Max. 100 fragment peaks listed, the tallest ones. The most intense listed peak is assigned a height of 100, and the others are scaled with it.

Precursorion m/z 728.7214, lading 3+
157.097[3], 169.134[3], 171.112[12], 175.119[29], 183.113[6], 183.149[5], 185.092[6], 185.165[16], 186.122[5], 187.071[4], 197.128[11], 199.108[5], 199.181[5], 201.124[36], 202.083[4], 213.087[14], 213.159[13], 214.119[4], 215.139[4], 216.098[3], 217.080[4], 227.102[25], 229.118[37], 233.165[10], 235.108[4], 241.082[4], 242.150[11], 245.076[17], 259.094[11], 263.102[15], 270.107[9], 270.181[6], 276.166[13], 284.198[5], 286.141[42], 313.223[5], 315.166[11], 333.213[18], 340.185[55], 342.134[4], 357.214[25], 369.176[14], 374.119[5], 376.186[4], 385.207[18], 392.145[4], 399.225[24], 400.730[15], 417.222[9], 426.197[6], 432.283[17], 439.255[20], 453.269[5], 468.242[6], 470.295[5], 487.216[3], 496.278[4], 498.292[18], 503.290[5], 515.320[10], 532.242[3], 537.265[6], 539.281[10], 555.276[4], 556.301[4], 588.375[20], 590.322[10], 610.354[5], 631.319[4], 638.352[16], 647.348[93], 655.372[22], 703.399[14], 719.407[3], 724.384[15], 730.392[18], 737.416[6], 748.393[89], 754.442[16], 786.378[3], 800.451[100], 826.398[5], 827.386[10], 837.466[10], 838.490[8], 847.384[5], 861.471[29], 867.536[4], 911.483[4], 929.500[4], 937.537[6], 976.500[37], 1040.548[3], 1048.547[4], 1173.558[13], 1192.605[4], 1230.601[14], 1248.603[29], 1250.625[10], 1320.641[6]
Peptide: VEGVLPELVGGSADLTGSNLTR - 0.99
Modified residues: none | Calculated mass: 2183.1434 Da | Precursor error: -0.5 ppm | Explained intensity: 58% | Cleavages seen: 15 of 21 | Protein's organism: Verticillium dahliae
Labelled peaks: internal-GV at 157.10, y1 at 175.12, internal-VL-CO at 185.17, y3-H2O++ at 186.12, internal-EG at 187.07, internal-LT-H2O at 197.13, internal-PE-CO at 199.11, a2 at 201.12, internal-SN at 202.08, internal-VL at 213.16, internal-VGG at 214.12, internal-LT at 215.14, internal-GSA at 216.10, internal-PE at 227.10, b2 at 229.12, internal-GVL at 270.18, y2 at 276.17, b3 at 286.14, y6-H2O++ at 315.17, internal-LPE at 340.19, a4 at 357.21, b4 at 385.21, internal-EGVL at 399.23, internal-VLPE at 439.26, internal-LPEL at 453.27, a5 at 470.30, internal-PELVG at 496.28, b5 at 498.29, y4 at 503.29, y5 at 590.32, y6 at 647.35, b7 at 724.38, y7-H2O at 730.39, y7 at 748.39, b8 at 837.47, y8 at 861.47, y9 at 976.50, y13-H2O at 1230.60, y13 at 1248.60

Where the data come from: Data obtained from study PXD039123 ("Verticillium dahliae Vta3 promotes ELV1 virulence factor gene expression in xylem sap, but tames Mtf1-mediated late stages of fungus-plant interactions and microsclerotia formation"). The sample originates from Verticillium dahliae JR2. Experimental condition: strain: JR2; material: mycelium; medium: potato dextrose medium; time: 5 days growth; extract: GFP-Trap pull-down eluate. The sample was digested using trypsin. The mass spectrometer was Q Exactive HF. These are deconvoluted peaks, so an ion of higher charge, the precursor included, can appear at its 1+ m/z.